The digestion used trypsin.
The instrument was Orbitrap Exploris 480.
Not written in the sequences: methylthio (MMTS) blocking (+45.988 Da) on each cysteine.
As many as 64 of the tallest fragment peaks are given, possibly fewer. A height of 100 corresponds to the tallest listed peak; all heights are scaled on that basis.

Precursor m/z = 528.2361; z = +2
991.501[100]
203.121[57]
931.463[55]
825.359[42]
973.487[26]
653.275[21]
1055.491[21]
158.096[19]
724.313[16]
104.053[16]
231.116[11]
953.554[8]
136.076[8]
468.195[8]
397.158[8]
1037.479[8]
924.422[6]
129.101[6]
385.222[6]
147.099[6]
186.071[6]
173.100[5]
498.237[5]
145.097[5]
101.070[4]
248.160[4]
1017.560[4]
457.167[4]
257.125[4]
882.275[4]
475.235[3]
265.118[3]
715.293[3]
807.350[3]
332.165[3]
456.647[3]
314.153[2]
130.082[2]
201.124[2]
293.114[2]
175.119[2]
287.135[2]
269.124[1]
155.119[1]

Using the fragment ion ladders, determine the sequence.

The 2+ precursor ion, m/z 528.2361, has neutral mass 1054.458 Da.

Series: y; read from: C-terminus; start: water plus a proton (19.018):
y2 248.160: +229.142 = possibly K + T
y3 397.158: +148.998 = C(+45.99)
y4 468.195: +71.037 = A
y6 653.275: +185.080 = possibly A + N, or G + Q
y7 724.313: +71.038 = A
y8 825.359: +101.046 = T
y9 924.422: +99.063 = V
Taking the last y ion from MH+ leaves 131.04 = M

Series: b; read from: N-terminus; start: a proton (1.007):
b2 231.116: +230.109 = possibly E + T, or M + V
b3 332.165: +101.049 = T

From these steps alone: MVTA[185.080]AC[229.142].

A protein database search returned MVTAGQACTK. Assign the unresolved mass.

GQ accounts for the 185.080 gap (calc. 185.080).
TK accounts for the 229.142 gap (calc. 229.143).
Total: 1054.461 Da calculated, 1054.458 Da from the precursor.

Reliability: confident
Ions assigned: 203.121 a_2; 825.359 y_8; 653.275 y_6; 724.313 y_7; 104.053 Imm-M; 231.116 b_2; 468.195 y_4; 397.158 y_3; 924.422 y_9; 129.101 y_1-18; 101.070 Imm-Q; 248.160 y_2; 257.125 internal AGQ; 807.350 y_8-18; 332.165 b_3; 314.153 b_3-18